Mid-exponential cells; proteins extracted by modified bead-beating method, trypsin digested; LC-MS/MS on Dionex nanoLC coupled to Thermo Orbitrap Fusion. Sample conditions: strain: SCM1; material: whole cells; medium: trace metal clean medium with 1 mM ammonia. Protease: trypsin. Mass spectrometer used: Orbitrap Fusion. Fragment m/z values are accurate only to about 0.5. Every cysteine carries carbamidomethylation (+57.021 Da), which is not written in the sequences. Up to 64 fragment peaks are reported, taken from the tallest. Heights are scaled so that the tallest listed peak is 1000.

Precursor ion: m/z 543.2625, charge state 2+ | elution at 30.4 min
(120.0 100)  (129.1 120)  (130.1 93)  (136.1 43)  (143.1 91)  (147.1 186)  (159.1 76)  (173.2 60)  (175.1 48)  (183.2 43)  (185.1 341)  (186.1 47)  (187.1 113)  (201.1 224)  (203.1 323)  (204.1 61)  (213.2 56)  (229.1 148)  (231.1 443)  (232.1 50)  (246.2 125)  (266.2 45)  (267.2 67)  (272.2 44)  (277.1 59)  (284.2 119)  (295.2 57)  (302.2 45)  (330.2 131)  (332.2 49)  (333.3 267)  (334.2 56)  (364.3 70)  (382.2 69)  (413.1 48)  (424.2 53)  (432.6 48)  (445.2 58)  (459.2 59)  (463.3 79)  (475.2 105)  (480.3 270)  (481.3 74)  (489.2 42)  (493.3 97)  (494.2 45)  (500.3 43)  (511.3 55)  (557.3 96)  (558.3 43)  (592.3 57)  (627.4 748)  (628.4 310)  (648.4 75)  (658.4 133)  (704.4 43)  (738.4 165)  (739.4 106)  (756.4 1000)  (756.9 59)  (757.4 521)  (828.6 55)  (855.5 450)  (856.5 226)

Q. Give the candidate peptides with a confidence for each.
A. DDVEFFSVK
Confidence in the match: confident

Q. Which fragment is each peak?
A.
m/z 756.4: y6
m/z 627.4: y5
m/z 855.5: y7
m/z 231.1: b2
m/z 203.1: a2
m/z 628.4: y5 M+1
m/z 480.3: y4
m/z 333.3: y3
m/z 856.5: y7 M+1
m/z 147.1: y1
m/z 738.4: y6-H2O
m/z 229.1: y2-NH3
m/z 330.2: b3
m/z 246.2: y2
m/z 129.1: y1-H2O
m/z 120.0: imm. F
m/z 463.3: y4-NH3
m/z 481.3: y4 M+1
m/z 459.2: b4
m/z 213.2: b2-H2O
m/z 302.2: a3